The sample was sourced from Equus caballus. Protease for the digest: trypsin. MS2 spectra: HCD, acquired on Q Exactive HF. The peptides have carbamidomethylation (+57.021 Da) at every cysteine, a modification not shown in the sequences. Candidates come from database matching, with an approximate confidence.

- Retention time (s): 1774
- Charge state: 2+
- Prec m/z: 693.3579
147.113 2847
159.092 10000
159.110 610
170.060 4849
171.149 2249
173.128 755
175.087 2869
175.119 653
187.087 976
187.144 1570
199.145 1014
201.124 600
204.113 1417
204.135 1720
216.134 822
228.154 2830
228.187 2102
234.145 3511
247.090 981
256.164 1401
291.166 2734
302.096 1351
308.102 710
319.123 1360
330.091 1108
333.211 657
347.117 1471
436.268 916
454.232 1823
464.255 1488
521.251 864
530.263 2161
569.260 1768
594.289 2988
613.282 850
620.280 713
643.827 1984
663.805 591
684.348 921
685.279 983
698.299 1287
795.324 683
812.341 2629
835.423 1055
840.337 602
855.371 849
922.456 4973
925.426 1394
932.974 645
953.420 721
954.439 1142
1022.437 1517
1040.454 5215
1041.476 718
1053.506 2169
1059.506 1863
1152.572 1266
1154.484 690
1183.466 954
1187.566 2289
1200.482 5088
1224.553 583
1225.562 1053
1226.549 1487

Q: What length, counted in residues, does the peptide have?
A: The peptide has 13 residues.

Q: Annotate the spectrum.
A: y1 = 147.113; y2 = 234.145; y3 = 333.211; y7 = 835.423; y9 = 1059.506; y9^2 = 530.263; y11 = 1187.566; y11^2 = 594.289; y12^2 = 643.827; b2 = 199.145; b3 = 256.164; b5 = 464.255; b9 = 922.456; b10 = 1053.506; b11 = 1152.572; y2-18 = 216.134; y9-18^2 = 521.251; a2 = 171.149; a5 = 436.268; p-18^2 = 684.348

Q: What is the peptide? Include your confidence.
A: VVGAHSLEEMVSK, 99%

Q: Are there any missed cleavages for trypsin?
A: No, none.

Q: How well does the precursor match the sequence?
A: From the calculated m/z, 693.3583, an error of -0.6 ppm follows.

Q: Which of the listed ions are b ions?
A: b2, b3, b5, b9, b10 and b11.

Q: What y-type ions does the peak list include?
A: y1, y2, y3, y7, y9, y11 and y12.